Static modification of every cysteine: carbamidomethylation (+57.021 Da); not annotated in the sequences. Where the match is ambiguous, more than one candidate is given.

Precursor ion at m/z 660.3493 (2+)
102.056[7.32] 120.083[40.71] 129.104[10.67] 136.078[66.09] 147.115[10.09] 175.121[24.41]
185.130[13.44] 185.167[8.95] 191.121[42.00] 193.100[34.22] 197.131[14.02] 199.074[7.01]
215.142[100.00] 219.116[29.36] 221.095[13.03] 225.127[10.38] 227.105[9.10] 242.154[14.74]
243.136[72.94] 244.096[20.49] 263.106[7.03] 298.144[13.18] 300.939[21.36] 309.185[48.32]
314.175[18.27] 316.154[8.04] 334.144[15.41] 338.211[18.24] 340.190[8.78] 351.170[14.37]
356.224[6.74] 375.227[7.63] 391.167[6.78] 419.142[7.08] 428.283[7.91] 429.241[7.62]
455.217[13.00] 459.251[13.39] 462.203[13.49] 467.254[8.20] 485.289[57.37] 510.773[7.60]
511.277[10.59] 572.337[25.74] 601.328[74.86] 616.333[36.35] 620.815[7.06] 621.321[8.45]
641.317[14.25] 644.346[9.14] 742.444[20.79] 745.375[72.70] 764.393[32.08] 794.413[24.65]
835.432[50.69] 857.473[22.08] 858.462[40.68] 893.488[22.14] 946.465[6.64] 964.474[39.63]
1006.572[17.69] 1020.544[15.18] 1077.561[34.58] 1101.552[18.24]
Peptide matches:
1. EILEAYPEIDK (0.99)
Molecular formula: C60H94N12O21
Monoisotopic mass: 1318.6656 Da
Precursor mass error: +13.9 ppm
Species: Carnobacterium maltaromaticum
Order taken from the database: E1-I2, P7-E8, I9-D10
Ion assignments:
102.056[7.32] [a1] 120.083[40.71] [?] 129.104[10.67] [y1-H2O] 136.078[66.09] [imm Y] 147.115[10.09] [y1] 175.121[24.41] [?]
185.130[13.44] [?] 185.167[8.95] [?] 191.121[42.00] [?] 193.100[34.22] [?] 197.131[14.02] [?] 199.074[7.01] [?]
215.142[100.00] [a2] 219.116[29.36] [?] 221.095[13.03] [?] 225.127[10.38] [b2-H2O] 227.105[9.10] [?] 242.154[14.74] [?]
243.136[72.94] [b2] 244.096[20.49] [?] 263.106[7.03] [?] 298.144[13.18] [?] 300.939[21.36] [?] 309.185[48.32] [?]
314.175[18.27] [internal LEA] 316.154[8.04] [?] 334.144[15.41] [?] 338.211[18.24] [b3-H2O] 340.190[8.78] [internal PEI] 351.170[14.37] [?]
356.224[6.74] [b3] 375.227[7.63] [y3] 391.167[6.78] [?] 419.142[7.08] [?] 428.283[7.91] [?] 429.241[7.62] [?]
455.217[13.00] [internal PEID] 459.251[13.39] [?] 462.203[13.49] [?] 467.254[8.20] [b4-H2O] 485.289[57.37] [?] 510.773[7.60] [?]
511.277[10.59] [?] 572.337[25.74] [?] 601.328[74.86] [y5] 616.333[36.35] [?] 620.815[7.06] [?] 621.321[8.45] [?]
641.317[14.25] [?] 644.346[9.14] [?] 742.444[20.79] [?] 745.375[72.70] [?] 764.393[32.08] [y6] 794.413[24.65] [?]
835.432[50.69] [y7] 857.473[22.08] [?] 858.462[40.68] [?] 893.488[22.14] [?] 946.465[6.64] [y8-H2O] 964.474[39.63] [y8]
1006.572[17.69] [?] 1020.544[15.18] [?] 1077.561[34.58] [y9] 1101.552[18.24] [?]

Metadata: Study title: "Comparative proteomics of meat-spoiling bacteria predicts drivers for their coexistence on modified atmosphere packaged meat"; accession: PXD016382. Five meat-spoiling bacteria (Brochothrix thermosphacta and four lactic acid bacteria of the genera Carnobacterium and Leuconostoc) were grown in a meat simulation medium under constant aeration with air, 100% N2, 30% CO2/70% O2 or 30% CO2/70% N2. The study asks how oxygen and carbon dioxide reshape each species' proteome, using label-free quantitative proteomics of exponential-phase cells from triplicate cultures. Sample conditions: material: bacterial cells; medium: meat simulation medium; time: exponential growth phase. Proteolysis was carried out with trypsin. Instrument and fragmentation method: Q Exactive HF-X, HCD.